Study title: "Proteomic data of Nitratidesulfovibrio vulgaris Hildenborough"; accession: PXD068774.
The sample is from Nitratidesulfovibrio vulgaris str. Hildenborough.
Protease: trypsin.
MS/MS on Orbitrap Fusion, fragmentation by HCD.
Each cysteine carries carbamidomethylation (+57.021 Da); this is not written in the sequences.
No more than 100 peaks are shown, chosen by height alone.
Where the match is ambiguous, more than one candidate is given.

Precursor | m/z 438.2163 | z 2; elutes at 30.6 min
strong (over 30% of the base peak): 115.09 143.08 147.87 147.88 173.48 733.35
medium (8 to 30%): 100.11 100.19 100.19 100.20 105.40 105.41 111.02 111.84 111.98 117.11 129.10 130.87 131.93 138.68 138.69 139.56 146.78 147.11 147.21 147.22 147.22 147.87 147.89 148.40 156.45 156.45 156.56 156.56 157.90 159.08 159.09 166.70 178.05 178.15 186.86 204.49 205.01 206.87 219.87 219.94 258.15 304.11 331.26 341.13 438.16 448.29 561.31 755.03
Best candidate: AAGDWVEK [85%]
PTMs: none
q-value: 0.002
From protein: phosphoenolpyruvate--glycerone phosphotransferase (DVU_0979, Q72DF0)
Residues the ladder does not order: G3-D4, W5-E7
Peak identities:
m/z 147.11: y1 +K
m/z 561.31: y4 +WVE
m/z 733.35: y6 +GD
m/z 143.08: b2 +AA
m/z 129.10: y1-H2O
m/z 258.15: y2-H2O
m/z 115.09: a2
m/z 159.09: imm. W